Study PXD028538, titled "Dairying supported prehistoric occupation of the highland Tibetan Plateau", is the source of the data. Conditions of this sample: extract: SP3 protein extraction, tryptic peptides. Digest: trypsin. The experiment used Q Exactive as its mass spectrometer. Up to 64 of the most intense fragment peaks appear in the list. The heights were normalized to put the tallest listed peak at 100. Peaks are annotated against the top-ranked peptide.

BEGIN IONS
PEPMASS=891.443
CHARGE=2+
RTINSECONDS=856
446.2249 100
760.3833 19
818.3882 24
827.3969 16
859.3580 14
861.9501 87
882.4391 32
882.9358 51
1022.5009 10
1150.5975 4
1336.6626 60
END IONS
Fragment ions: {"y4": 446.2249, "y7": 760.3833, "b17(2+)": 818.3882, "precursor-H2O(2+)": 882.4391, "precursor-NH3(2+)": 882.9358, "b11": 1022.5009, "b12": 1150.5975, "b14": 1336.6626}
Interpretation: GPSGPQGIRGDKGEP(+15.99)GEK [low]